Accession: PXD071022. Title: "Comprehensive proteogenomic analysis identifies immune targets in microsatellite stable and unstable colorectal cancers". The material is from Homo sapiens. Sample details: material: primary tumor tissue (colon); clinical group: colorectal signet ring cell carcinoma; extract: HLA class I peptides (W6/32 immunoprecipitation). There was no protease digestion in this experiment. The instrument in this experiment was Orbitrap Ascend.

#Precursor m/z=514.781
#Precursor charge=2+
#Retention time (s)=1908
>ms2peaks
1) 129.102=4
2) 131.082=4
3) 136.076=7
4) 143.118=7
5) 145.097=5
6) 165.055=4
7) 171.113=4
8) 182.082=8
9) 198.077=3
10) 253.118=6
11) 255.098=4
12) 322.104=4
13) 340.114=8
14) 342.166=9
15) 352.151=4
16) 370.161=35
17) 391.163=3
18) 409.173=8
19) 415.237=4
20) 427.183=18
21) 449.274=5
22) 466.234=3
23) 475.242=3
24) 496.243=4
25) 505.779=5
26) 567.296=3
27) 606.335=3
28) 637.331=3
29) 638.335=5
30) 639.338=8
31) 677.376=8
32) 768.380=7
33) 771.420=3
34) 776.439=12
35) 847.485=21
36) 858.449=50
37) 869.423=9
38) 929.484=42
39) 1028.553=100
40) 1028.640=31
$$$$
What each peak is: 1028.553 precursor, 858.449 y7, 929.484 y8, 847.485 b8, 776.439 b7, 182.082 y1, 143.118 a2, 136.076 imm(Y), 253.118 y2, 505.779 precursor-H2O 2+, 171.113 b2, 415.237 b8-H2O 2+, 606.335 y5-H2O, 771.420 y6
Putative IDs: {"VASFRSKAY": 0.99}
Modified residues: none; Elemental formula: C47H73N13O13; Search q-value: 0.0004; Protein: Serine/threonine-protein kinase ATR (ATR, Q13535); Position in protein: 1643-1651; Protein's organism: Homo sapiens; Order not shown by the fragments: F4-K7